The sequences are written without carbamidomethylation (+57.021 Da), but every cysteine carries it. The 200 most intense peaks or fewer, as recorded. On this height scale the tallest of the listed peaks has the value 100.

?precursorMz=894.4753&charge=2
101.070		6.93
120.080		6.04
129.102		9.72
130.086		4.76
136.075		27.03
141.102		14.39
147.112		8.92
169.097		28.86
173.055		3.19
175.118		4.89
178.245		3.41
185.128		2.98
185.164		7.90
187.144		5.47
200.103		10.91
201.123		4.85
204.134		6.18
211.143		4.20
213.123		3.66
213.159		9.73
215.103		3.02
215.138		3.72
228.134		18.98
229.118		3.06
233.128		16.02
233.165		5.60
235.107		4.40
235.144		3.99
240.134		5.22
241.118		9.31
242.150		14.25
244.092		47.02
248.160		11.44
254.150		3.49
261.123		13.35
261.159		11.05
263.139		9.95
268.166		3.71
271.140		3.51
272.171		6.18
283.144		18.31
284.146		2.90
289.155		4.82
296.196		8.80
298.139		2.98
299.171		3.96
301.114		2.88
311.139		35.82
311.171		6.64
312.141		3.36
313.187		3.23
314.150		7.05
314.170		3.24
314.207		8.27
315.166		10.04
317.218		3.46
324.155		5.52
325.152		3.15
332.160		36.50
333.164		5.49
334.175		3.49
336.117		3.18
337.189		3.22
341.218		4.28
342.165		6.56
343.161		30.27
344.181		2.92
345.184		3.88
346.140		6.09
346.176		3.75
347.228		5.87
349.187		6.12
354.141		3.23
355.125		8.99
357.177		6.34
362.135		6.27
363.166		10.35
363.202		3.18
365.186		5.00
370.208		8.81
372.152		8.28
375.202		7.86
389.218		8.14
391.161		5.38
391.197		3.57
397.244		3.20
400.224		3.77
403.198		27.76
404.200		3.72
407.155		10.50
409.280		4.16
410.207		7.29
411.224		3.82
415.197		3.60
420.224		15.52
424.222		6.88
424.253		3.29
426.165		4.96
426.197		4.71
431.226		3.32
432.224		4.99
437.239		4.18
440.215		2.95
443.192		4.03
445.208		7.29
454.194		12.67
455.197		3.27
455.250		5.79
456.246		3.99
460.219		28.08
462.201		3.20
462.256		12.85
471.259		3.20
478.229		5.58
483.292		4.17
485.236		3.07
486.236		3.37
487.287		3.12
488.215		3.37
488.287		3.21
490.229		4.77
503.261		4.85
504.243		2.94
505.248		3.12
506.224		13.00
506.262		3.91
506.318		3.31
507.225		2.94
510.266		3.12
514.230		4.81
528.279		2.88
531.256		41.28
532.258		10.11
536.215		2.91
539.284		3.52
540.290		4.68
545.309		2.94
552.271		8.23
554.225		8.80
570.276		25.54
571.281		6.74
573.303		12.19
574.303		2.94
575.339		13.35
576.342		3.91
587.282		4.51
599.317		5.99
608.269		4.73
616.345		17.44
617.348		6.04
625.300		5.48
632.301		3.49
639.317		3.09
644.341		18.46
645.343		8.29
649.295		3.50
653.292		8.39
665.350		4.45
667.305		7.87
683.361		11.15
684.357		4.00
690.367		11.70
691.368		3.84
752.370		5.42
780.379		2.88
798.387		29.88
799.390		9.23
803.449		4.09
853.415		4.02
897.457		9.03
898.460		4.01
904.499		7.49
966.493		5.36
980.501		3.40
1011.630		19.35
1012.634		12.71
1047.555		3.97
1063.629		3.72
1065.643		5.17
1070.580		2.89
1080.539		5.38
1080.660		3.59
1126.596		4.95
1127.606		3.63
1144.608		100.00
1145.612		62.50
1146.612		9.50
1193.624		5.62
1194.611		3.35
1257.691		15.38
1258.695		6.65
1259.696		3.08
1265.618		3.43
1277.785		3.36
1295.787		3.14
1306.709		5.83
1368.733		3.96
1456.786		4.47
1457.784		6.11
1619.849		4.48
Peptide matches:
* APYAQIPE[Methyl]TLDIDVTK | fairly confident
Modifications: methylation on E8
Cleavages seen: 14 of 15
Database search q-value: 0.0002
Measured neutral mass: 1786.936 Da
Fragment matches: y1 147.112 | y2 248.160 | y3 347.228 | y4 462.256 | y5 575.339 | y6 690.367 | y7 803.449 | y8 904.499 | y9 1047.555 | y10 1144.608 | y11 1257.691 | y13 1456.786 | y14 1619.849 | b2 169.097 | b3 332.160 | b4 403.198 | b5 531.256 | b6 644.341 | y1-H2O 129.102 | y1-NH3 130.086 | y10-H2O 1126.596 | y12-NH3 1368.733 | b3-H2O 314.150 | b5-NH3 514.230 | a2 141.102 | a4 375.202 | a5 503.261 | a6 616.345 | int(AQI) 313.187 | int(PE[Methyl]T-H2O) 324.155 | int(PE[Methyl]T) 342.165 | int(YAQ) 363.166 | int(IPE[Methyl]T) 455.250 | int(PYAQ) 460.219 | int(PE[Methyl]TLD) 570.276 | int(PYAQI) 573.303 | int(PE[Methyl]TLDI) 683.361 | imm(Q) 101.070 | imm(Y) 136.075 | b3 iso1 333.164 | b4 iso1 404.200 | b5 iso1 532.258 | int(PE[Methyl]TLD) iso1 571.281 | int(PYAQI) iso1 574.303 | y5 iso1 576.342 | a6 iso1 617.348 | b6 iso1 645.343 | y6 iso1 691.368 | y10-H2O iso1 1127.606 | y10 iso1 1145.612 | y10 iso2 1146.612 | y11 iso1 1258.695 | y11 iso2 1259.696 | y13 iso1 1457.784

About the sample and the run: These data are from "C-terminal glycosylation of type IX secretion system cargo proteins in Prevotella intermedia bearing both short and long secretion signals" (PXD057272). Species: Prevotella intermedia ATCC 25611 = DSM 20706. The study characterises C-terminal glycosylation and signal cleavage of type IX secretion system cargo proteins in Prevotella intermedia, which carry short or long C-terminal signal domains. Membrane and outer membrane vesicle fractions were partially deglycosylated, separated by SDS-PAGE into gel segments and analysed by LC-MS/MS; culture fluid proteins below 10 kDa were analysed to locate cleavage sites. The protease used was trypsin. The instrument used was Orbitrap Fusion Lumos.